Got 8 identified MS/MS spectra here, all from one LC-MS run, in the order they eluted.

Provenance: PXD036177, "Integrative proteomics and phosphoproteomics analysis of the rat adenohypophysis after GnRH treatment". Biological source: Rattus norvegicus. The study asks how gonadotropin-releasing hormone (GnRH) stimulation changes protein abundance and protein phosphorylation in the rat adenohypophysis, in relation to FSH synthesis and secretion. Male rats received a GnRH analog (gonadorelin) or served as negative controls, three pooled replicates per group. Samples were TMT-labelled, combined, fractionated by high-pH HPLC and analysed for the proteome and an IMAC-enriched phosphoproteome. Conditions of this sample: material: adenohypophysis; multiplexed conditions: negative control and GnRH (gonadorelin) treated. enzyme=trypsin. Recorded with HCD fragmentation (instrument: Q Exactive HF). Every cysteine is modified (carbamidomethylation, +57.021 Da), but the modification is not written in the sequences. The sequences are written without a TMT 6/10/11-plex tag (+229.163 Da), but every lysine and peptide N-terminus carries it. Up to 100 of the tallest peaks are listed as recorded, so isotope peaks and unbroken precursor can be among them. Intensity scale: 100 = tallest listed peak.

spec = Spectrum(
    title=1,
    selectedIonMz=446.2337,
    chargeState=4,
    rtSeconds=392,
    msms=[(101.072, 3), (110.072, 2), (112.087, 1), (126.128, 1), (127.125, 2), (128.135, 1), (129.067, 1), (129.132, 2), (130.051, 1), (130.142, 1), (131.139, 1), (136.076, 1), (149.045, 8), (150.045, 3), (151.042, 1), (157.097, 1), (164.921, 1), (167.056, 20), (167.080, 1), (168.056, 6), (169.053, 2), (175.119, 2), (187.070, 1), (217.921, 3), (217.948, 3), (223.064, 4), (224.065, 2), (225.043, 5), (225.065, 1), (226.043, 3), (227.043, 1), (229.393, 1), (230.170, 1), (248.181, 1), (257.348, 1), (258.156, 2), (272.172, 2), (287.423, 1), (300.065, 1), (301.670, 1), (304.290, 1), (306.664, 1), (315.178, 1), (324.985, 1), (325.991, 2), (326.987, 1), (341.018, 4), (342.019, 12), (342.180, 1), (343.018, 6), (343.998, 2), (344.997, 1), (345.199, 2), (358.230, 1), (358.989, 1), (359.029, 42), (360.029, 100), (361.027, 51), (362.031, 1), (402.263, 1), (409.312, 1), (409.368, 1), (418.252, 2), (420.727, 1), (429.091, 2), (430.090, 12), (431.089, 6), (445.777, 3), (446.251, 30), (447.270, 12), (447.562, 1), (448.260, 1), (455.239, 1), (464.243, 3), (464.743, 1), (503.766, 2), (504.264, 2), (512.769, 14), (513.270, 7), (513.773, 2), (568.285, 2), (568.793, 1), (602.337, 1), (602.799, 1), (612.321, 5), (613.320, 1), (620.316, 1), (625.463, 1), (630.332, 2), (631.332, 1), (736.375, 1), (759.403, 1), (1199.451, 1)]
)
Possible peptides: {"DTPSQPSSTSHRPR": 0.90}
Matched intensity: 16% | Bonds covered: 8 of 13 | Observed mass: 1780.906 Da
Peak identities: 101.07 (imm. Q); 110.07 (imm. H); 112.09 (imm. R-NH3); 126.13 (reporter ion); 127.13 (reporter ion); 128.14 (reporter ion); 129.13 (reporter ion); 130.14 (reporter ion); 131.14 (reporter ion); 175.12 (y1); 230.17 (whole tag); 272.17 (y2); 342.18 (y9+++); 345.20 (b1); 418.25 (a2); 420.73 (y7++); 455.24 (y8-H2O++); 464.24 (y8++); 464.74 (y8++ iso1); 503.77 (y9-H2O++); 504.26 (y9-H2O++ iso1); 512.77 (y9++); 513.27 (y9++ iso1); 513.77 (y9++ iso2); 568.29 (y10-NH3++); 602.34 (a4); 612.32 (b4-H2O); 613.32 (b4-H2O iso1); 620.32 (y11++); 630.33 (b4); 631.33 (b4 iso1)

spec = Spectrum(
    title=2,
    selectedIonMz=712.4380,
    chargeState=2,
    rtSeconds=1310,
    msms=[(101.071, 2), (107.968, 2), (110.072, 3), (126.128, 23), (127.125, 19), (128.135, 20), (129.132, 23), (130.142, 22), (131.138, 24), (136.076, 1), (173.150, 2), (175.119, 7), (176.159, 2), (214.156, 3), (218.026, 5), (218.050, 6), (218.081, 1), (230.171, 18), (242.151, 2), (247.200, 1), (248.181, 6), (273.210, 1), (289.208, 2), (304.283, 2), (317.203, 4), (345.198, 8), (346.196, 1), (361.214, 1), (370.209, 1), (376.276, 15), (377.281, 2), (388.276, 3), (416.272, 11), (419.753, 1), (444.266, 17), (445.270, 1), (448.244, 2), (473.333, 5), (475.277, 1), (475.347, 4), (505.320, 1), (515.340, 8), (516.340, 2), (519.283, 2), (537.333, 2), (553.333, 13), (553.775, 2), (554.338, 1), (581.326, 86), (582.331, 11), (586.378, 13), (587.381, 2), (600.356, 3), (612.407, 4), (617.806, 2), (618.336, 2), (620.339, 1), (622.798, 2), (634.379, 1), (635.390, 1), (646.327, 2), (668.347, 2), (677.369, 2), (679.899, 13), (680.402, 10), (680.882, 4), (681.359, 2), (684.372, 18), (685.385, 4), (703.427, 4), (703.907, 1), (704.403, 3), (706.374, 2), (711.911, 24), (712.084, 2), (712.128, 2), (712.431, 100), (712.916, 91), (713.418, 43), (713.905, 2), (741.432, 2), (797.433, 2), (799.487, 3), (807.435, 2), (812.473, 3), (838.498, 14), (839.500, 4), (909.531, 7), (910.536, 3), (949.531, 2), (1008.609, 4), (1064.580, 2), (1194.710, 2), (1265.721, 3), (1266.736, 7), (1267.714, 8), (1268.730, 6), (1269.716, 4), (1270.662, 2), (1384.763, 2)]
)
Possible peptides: {"SVVAPEHVK": 0.99}
Matched intensity: 31% | Bonds covered: 7 of 8 | Taxon: Rattus norvegicus | Observed mass: 1422.861 Da
Peak identities: 110.07 (imm. H); 126.13 (reporter ion); 127.13 (reporter ion); 128.14 (reporter ion); 129.13 (reporter ion); 130.14 (reporter ion); 131.14 (reporter ion); 230.17 (whole tag); 289.21 (a1); 317.20 (b1); 376.28 (y1); 377.28 (y1 iso1); 388.28 (a2); 416.27 (b2); 419.75 (y5++); 475.35 (y2); 515.34 (b3); 516.34 (b3 iso1); 586.38 (b4); 587.38 (b4 iso1); 612.41 (y3); 703.43 (precursor-H2O++); 812.47 (b6); 838.50 (y5); 839.50 (y5 iso1); 909.53 (y6); 910.54 (y6 iso1); 949.53 (b7); 1008.61 (y7)

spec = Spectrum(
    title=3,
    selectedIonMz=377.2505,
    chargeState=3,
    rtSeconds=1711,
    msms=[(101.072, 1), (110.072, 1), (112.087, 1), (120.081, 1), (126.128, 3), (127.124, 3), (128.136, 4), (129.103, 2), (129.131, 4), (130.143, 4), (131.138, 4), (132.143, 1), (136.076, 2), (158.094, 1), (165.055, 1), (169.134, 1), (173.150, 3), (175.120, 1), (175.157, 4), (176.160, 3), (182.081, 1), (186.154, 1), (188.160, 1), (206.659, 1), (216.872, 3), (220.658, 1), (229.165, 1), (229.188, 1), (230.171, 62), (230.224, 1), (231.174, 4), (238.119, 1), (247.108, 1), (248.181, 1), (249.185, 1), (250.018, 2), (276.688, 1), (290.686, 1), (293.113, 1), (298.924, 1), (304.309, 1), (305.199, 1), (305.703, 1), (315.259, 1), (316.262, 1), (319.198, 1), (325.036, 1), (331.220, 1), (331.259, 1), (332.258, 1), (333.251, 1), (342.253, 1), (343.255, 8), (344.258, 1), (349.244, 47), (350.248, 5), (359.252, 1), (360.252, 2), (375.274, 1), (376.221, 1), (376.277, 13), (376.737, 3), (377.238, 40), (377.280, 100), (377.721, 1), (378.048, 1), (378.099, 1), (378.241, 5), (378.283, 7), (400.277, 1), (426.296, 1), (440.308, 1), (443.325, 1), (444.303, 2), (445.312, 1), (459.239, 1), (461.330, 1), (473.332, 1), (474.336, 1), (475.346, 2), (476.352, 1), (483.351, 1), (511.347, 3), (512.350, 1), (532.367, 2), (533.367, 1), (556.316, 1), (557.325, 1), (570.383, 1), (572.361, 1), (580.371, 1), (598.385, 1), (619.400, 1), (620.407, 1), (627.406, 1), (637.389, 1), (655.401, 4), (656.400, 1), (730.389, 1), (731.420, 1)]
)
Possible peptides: {"LPASGVK": 0.90}
Matched intensity: 30% | Bonds covered: 5 of 6 | Taxon: Rattus norvegicus | Observed mass: 1128.730 Da
Peak identities: 126.13 (reporter ion); 127.12 (reporter ion); 128.14 (reporter ion); 129.13 (reporter ion); 130.14 (reporter ion); 131.14 (reporter ion); 132.14 (reporter ion iso1); 230.17 (whole tag); 231.17 (whole tag iso1); 315.26 (a1); 316.26 (a1 iso1); 343.26 (b1); 344.26 (b1 iso1); 359.25 (y1-NH3); 440.31 (b2); 475.35 (y2); 476.35 (y2 iso1); 483.35 (a3); 511.35 (b3); 512.35 (b3 iso1); 532.37 (y3); 533.37 (y3 iso1); 570.38 (a4); 580.37 (b4-H2O); 598.39 (b4); 619.40 (y4); 620.41 (y4 iso1); 627.41 (a5); 637.39 (b5-H2O); 655.40 (b5); 656.40 (b5 iso1)

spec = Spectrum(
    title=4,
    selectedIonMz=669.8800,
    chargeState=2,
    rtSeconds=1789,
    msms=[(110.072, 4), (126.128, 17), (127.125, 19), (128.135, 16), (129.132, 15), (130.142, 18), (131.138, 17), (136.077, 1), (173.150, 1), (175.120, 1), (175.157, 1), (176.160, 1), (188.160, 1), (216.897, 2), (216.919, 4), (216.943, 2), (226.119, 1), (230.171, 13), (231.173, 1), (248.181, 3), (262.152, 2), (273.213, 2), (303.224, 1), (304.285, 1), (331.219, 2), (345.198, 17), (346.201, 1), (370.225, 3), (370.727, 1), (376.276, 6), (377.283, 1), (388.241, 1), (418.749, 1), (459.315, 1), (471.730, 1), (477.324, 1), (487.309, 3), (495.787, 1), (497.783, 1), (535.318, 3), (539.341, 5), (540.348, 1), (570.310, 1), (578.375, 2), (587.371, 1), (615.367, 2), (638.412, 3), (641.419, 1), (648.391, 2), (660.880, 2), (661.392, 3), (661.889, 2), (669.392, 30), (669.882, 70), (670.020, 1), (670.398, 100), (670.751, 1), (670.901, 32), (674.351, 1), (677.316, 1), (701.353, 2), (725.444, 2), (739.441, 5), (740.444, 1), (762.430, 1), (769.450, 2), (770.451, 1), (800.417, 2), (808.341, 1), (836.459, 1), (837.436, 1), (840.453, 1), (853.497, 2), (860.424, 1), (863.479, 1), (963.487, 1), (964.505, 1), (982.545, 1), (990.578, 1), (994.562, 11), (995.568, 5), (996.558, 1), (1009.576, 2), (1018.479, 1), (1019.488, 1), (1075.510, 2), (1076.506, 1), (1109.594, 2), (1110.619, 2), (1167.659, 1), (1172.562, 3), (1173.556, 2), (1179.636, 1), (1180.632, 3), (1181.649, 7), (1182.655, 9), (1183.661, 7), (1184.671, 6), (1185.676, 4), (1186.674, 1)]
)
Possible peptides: {"DPQMVYK": 0.98}
Matched intensity: 46% | Bonds covered: 5 of 6 | Taxon: Rattus norvegicus | Observed mass: 1337.745 Da
Peak identities: 126.13 (reporter ion); 127.13 (reporter ion); 128.14 (reporter ion); 129.13 (reporter ion); 130.14 (reporter ion); 131.14 (reporter ion); 136.08 (imm. Y); 230.17 (whole tag); 231.17 (whole tag iso1); 345.20 (b1); 346.20 (b1 iso1); 376.28 (y1); 377.28 (y1 iso1); 497.78 (y6++); 539.34 (y2); 540.35 (y2 iso1); 570.31 (b3); 638.41 (y3); 660.88 (precursor-H2O++); 669.88 (precursor++); 701.35 (b4); 769.45 (y4); 770.45 (y4 iso1); 800.42 (b5); 963.49 (b6); 994.56 (y6); 995.57 (y6 iso1)

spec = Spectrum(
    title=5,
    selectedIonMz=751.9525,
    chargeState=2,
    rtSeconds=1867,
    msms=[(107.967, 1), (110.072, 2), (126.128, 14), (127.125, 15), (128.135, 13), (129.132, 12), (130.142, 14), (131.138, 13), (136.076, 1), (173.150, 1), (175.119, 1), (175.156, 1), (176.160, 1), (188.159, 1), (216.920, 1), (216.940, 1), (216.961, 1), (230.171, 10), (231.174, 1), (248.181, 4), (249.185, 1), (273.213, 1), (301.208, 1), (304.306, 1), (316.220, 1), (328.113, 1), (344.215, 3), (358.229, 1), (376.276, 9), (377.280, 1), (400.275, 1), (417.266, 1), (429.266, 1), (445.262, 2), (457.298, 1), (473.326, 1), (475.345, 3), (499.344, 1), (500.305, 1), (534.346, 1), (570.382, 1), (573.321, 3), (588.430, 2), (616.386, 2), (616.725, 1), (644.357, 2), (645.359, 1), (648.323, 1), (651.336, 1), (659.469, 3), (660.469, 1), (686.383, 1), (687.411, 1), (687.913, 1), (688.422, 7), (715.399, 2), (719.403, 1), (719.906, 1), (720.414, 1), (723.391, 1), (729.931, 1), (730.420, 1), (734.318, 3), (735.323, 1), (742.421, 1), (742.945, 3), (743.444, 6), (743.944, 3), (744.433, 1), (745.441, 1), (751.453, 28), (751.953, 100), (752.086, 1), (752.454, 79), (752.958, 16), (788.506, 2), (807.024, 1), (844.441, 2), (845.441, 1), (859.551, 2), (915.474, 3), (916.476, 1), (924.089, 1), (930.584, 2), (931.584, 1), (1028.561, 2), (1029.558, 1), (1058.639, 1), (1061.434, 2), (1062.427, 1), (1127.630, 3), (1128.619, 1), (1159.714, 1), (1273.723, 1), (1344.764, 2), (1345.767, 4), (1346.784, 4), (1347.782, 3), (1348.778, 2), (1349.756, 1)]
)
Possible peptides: {"NTQAAEALVK": 0.99}
Matched intensity: 77% | Bonds covered: 9 of 9 | Taxon: Rattus norvegicus | Observed mass: 1501.890 Da
Peak identities: 126.13 (reporter ion); 127.13 (reporter ion); 128.14 (reporter ion); 129.13 (reporter ion); 130.14 (reporter ion); 131.14 (reporter ion); 230.17 (whole tag); 231.17 (whole tag iso1); 316.22 (a1); 344.22 (b1); 376.28 (y1); 377.28 (y1 iso1); 417.27 (a2); 445.26 (b2); 475.35 (y2); 573.32 (b3); 588.43 (y3); 644.36 (b4); 645.36 (b4 iso1); 659.47 (y4); 660.47 (y4 iso1); 715.40 (b5); 742.95 (precursor-H2O++); 743.44 (precursor-NH3++); 743.94 (precursor-NH3++ iso1); 751.95 (precursor++); 752.45 (precursor++ iso1); 752.96 (precursor++ iso2); 788.51 (y5); 844.44 (b6); 845.44 (b6 iso1); 859.55 (y6); 915.47 (b7); 916.48 (b7 iso1); 930.58 (y7); 931.58 (y7 iso1); 1028.56 (b8); 1029.56 (b8 iso1); 1058.64 (y8); 1127.63 (b9)

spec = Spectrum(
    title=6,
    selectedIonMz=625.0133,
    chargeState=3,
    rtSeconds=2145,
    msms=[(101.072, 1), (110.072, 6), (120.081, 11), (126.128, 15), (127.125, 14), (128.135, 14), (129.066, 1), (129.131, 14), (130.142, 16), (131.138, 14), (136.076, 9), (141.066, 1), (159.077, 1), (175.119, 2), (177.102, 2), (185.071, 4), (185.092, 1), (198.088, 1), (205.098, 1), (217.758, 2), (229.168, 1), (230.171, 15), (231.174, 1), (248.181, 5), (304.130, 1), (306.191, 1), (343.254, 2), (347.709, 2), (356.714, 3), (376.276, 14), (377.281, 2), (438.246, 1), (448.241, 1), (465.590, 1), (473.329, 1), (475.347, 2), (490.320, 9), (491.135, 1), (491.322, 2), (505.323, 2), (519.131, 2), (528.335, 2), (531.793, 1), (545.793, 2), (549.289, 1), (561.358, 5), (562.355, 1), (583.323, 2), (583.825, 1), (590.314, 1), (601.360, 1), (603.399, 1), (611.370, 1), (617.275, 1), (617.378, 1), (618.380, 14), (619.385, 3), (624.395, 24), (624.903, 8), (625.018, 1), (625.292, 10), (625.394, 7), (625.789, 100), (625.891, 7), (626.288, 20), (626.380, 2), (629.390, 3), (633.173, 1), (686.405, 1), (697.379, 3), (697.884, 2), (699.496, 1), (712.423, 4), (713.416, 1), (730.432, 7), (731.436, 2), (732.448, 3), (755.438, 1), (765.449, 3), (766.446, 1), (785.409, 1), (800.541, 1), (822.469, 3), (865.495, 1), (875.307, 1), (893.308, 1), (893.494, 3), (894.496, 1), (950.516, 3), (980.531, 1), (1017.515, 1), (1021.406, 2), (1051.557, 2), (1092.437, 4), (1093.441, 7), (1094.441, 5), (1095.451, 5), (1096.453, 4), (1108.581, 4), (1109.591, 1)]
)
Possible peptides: {"IGQTTYGTGFGANK": 0.99}
Matched intensity: 44% | Bonds covered: 12 of 13 | Taxon: Rattus norvegicus | Observed mass: 1872.018 Da
Peak identities: 101.07 (imm. Q); 120.08 (imm. F); 126.13 (reporter ion); 127.13 (reporter ion); 128.14 (reporter ion); 129.07 (internal GA); 129.13 (reporter ion); 130.14 (reporter ion); 131.14 (reporter ion); 136.08 (imm. Y); 141.07 (internal GT-H2O); 159.08 (internal GT); 177.10 (internal GF-CO); 205.10 (internal GF); 230.17 (whole tag); 231.17 (whole tag iso1); 343.25 (b1); 376.28 (y1); 377.28 (y1 iso1); 490.32 (y2); 491.32 (y2 iso1); 528.34 (b3); 561.36 (y3); 611.37 (b4-H2O); 618.38 (y4); 619.39 (y4 iso1); 625.02 (precursor+++); 629.39 (b4); 712.42 (b5-H2O); 730.43 (b5); 731.44 (b5 iso1); 765.45 (y5); 766.45 (y5 iso1); 822.47 (y6); 865.50 (a6); 893.49 (b6); 894.50 (b6 iso1); 950.52 (b7); 980.53 (y8); 1051.56 (b8); 1108.58 (b9); 1109.59 (b9 iso1)

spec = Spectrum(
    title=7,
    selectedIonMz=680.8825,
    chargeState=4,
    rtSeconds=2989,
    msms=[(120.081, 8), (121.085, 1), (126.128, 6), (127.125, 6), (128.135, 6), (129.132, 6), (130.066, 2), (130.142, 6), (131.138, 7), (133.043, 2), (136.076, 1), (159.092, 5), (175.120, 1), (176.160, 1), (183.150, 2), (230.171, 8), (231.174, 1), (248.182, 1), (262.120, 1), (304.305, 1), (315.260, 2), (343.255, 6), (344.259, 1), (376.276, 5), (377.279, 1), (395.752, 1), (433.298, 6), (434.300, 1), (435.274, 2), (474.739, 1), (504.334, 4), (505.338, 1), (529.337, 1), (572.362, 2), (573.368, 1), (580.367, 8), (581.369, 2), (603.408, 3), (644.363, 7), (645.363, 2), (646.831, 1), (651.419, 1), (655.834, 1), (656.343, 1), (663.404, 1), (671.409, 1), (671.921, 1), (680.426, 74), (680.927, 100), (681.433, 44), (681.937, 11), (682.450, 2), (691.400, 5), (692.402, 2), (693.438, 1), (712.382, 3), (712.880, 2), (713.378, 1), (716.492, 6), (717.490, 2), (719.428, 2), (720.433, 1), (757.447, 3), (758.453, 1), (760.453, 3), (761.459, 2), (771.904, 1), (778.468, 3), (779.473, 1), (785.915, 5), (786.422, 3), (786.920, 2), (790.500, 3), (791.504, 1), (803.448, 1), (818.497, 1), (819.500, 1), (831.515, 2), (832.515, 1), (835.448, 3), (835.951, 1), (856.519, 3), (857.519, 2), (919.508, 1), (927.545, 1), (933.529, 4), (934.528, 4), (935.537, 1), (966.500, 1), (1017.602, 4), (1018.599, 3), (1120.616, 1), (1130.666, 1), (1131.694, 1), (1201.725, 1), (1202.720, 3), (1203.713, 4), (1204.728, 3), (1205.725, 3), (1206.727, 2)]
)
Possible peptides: {"DKETGM(ox)SSLFVFNPIFGK": 0.99}
Matched intensity: 22% | Bonds covered: 8 of 17 | Taxon: Rattus norvegicus | Observed mass: 2719.501 Da
Peak identities: 120.08 (imm. F); 121.09 (imm. F iso1); 126.13 (reporter ion); 127.13 (reporter ion); 128.14 (reporter ion); 129.13 (reporter ion); 130.14 (reporter ion); 131.14 (reporter ion); 230.17 (whole tag); 231.17 (whole tag iso1); 376.28 (y1); 377.28 (y1 iso1); 395.75 (y5++); 433.30 (y2); 434.30 (y2 iso1); 580.37 (y3); 581.37 (y3 iso1); 646.83 (b8-H2O++); 655.83 (b8++); 712.38 (b9++); 712.88 (b9++ iso1); 713.38 (b9++ iso2); 785.92 (b10++); 786.42 (b10++ iso1); 786.92 (b10++ iso2); 790.50 (y5); 791.50 (y5 iso1); 835.45 (b11++); 835.95 (b11++ iso1)
Looks chimeric with: LWDLVAGK/2 at m/z 680.43, with 504.33 (y3); 529.34 (b2); 603.41 (y4); 644.36 (b3); 716.49 (y5); 757.45 (b4); 831.52 (y6); 856.52 (b5)

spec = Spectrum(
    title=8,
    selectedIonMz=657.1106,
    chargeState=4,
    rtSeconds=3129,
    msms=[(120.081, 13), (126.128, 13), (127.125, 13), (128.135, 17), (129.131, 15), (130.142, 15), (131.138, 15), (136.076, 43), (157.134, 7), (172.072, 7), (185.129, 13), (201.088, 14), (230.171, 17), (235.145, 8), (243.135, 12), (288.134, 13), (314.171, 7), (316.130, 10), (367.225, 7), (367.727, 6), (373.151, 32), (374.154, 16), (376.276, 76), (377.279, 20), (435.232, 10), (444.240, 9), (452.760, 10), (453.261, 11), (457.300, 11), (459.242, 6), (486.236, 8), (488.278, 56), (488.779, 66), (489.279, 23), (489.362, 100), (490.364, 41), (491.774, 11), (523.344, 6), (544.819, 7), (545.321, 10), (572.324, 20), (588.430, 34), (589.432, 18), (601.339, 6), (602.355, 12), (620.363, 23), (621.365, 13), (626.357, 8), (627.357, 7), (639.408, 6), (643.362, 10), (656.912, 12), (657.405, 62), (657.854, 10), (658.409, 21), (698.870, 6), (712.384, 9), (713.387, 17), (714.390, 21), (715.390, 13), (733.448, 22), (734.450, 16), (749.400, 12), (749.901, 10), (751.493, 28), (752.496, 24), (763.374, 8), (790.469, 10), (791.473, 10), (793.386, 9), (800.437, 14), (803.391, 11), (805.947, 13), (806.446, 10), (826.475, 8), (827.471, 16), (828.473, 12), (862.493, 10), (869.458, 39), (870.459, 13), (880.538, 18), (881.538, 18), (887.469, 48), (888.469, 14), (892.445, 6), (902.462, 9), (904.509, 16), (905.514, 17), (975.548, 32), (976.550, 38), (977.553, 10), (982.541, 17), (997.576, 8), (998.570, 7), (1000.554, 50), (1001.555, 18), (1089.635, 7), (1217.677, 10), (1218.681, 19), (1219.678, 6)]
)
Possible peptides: {"DNIACVILTFKEPFGTEGR": 0.90}
Matched intensity: 13% | Bonds covered: 9 of 18 | Taxon: Rattus norvegicus | Observed mass: 2624.413 Da
Peak identities: 120.08 (imm. F); 126.13 (reporter ion); 127.13 (reporter ion); 128.14 (reporter ion); 129.13 (reporter ion); 130.14 (reporter ion); 131.14 (reporter ion); 230.17 (whole tag); 459.24 (b2); 572.32 (b3); 643.36 (b4); 698.87 (y10++); 749.40 (y11++); 749.90 (y11++ iso1); 763.37 (y7); 803.39 (b5); 805.95 (y12++); 806.45 (y12++ iso1); 902.46 (b6)
Looks chimeric with: QVYIGNALEYVLK/3 at m/z 656.73, with 376.28 (y1); 457.30 (b2); 489.36 (y2); 588.43 (y3); 620.36 (b3); 733.45 (b4); 751.49 (y4); 790.47 (b5); 880.54 (y5); 904.51 (b6); 975.55 (b7); 1217.68 (b9)